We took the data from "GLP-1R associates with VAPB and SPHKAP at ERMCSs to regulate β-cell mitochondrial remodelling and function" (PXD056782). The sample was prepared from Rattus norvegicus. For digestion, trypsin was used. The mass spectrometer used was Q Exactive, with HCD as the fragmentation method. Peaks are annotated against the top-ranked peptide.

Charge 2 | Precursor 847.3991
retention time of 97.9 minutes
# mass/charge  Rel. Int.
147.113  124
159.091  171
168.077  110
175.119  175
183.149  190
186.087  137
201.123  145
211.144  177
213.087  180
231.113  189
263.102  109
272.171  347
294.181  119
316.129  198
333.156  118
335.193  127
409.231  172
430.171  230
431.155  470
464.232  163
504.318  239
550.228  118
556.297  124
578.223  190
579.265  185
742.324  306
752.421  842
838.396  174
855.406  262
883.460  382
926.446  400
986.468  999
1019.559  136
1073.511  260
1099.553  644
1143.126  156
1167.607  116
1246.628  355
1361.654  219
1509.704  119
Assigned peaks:
| m/z | ion |
|---|---|
| 175.119 | y1+ +R |
| 272.171 | y2+ +P |
| 409.231 | y3+ +H |
| 556.297 | y4+ +F |
| 752.421 | y6+ +PV |
| 883.460 | y7+ +M |
| 986.468 | y8+ +C |
| 1099.553 | y9+ +L |
| 1246.628 | y10+ +F |
| 1361.654 | y11+ +D |
| 186.087 | b2+ +QG |
| 333.156 | b3+ +F |
| 168.077 | b2-H2O+ |
| 316.129 | b3-NH3+ |
| 430.171 | b4-H2O+ |
| 431.155 | b4-NH3+ |
| 578.223 | b5-NH3+ |
| 838.396 | p-H2O++ |
| 263.102 | internal-FD |
Shortlist:
1) QGFDFLCMPVFHPR, probability 99%
Modifications: none | Error: -4.0 ppm | Share of listed intensity explained: 61% | Order not shown by the fragments: Q1-G2, P9-V10